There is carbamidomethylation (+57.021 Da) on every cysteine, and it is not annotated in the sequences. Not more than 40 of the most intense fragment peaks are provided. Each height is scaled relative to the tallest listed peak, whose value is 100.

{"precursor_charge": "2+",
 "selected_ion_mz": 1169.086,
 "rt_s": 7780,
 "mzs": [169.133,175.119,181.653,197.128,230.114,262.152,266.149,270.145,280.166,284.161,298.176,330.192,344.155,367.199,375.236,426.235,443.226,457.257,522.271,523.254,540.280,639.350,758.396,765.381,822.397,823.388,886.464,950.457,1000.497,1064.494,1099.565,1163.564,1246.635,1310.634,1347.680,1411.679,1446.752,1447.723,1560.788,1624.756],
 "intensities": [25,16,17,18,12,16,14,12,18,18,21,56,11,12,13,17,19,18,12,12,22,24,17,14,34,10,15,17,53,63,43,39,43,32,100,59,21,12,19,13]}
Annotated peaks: 175.119 = y1 +R, 262.152 = y2 +S, 375.236 = y3 +L, 522.271 = y4 +M[Oxidation], 822.397 = y7 +GGW, 950.457 = y8 +Q, 1064.494 = y9 +N, 1163.564 = y10 +V, 1310.634 = y11 +F, 1411.679 = y12 +T, 758.396 = y7-CH4SO, 1000.497 = y9-CH4SO, 1099.565 = y10-CH4SO, 1246.635 = y11-CH4SO, 1347.680 = y12-CH4SO, 1446.752 = y13-CH4SO, 1560.788 = y14-CH4SO, 270.145 = b3-H2O, 367.199 = b4-H2O, 266.149 = int SPV-H2O, 280.166 = int PVT-H2O, 284.161 = int SPV, 298.176 = int PVT, 344.155 = int TQN, 426.235 = int PVTQ, 443.226 = int VTQN, 540.280 = int PVTQN, 639.350 = int PVTQNV
Match: LSSPVTQNVTFVNQGGWM[Oxidation]LSR
Assignment confidence: near certain
Theoretical neutral mass: 2336.1583 Da
Cleavages seen: 10 of 20
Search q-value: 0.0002
Protein match: Low molecular weight antigen MTB12 (mtb12, P9WIN7)
Residues: 136-156
Organism: Mycobacterium tuberculosis
Observed mass: 2336.157 Da
Stretches of unproven order: L1-V9, G15-W17

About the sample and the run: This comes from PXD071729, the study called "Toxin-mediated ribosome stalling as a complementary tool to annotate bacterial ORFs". Sample origin: Mycobacterium tuberculosis H37Rv. The protein sample was treated with trypsin for digestion. The instrument was Orbitrap Eclipse.